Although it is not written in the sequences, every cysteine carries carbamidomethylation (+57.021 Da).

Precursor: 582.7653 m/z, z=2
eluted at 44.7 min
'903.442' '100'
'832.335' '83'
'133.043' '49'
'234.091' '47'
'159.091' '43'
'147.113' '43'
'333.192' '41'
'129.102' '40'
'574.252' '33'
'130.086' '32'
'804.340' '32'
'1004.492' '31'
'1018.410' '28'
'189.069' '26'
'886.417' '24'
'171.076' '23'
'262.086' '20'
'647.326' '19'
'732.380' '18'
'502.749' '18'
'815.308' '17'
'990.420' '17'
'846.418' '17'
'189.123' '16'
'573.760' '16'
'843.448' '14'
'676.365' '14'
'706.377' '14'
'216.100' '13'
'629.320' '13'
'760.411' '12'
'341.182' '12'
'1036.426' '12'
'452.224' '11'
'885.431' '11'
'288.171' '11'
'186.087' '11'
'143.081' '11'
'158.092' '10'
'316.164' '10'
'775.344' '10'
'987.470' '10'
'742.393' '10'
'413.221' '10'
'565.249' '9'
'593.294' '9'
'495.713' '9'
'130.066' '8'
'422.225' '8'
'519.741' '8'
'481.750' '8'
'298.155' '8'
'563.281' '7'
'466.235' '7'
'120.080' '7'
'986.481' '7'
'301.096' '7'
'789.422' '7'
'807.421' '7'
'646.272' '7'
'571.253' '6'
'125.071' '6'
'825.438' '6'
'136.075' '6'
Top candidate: CTGNGRGEWK
Reliability: firm, 99%
PTMs: only the fixed ones | Monoisotopic mass: 1163.5142 Da | Bonds covered: 7 of 9 | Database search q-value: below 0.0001 | Organism: Homo sapiens | Peptide ends: one end was not made by the enzyme | Residues the ladder does not order: G5-R6, G7-E8
Ions assigned: 129.10 is y1-H2O; 130.09 is y1-NH3; 133.04 is a1; 147.11 is y1; 159.09 is imm. W; 234.09 is a2; 262.09 is b2; 301.10 is b3-H2O; 316.16 is y2-NH3; 333.19 is y2; 452.22 is y8^2; 502.75 is y9^2; 573.76 is p-H2O^2; 574.25 is p-NH3^2; 646.27 is b6; 732.38 is y6; 804.34 is a8; 815.31 is b8-NH3; 832.34 is b8; 846.42 is y7; 885.43 is y8-H2O; 886.42 is y8-NH3; 903.44 is y8; 986.48 is y9-H2O; 987.47 is y9-NH3; 990.42 is a9; 1004.49 is y9; 1018.41 is b9

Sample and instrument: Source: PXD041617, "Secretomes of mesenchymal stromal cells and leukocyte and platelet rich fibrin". The sample was taken from Homo sapiens. Recorded for this sample: material: L-PRF conditioned medium; extract: conditioned medium, 3 kDa ultrafiltration. The digesting enzyme was trypsin. Instrument and fragmentation method: LTQ Orbitrap Elite, HCD.